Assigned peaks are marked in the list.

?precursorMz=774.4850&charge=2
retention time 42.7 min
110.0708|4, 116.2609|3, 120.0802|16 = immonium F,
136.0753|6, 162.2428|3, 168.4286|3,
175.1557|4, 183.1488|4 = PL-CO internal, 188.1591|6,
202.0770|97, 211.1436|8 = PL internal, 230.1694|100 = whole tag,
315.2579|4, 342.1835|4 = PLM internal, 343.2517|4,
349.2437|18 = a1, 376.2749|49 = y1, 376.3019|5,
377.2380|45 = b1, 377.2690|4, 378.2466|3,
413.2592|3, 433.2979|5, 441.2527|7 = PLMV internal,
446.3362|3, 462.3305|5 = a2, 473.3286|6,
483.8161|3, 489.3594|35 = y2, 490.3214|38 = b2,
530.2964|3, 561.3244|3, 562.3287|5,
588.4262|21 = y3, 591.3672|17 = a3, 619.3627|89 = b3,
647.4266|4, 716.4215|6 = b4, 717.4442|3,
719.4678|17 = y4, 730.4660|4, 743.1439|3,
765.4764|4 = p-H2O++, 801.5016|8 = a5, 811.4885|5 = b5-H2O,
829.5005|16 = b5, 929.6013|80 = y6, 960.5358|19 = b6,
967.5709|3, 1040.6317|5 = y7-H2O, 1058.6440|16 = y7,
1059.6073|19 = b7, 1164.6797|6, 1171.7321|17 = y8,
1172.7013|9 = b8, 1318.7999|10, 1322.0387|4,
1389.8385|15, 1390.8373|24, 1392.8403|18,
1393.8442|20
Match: [TMT6plex]-FLEPLMVLK[TMT6plex]
Estimated probability: 99%
Elemental formula: C69[13C]8H128N12[15N]2O16S
Calculated monoisotopic mass: 1546.9563 Da
Mass error: -0.5 ppm
Cleavages seen: 8 of 8
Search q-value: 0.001
Neutral mass: 1546.955 Da

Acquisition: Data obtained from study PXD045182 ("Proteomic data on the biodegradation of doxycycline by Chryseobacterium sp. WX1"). The sample was prepared from Chryseobacterium sp. P567. Sample details: strain: WX1; material: cells; time: 24 h; medium: doxycycline degradation medium. For digestion, trypsin was used. The fragmentation method was HCD, and the measurements were made on Orbitrap Exploris 480.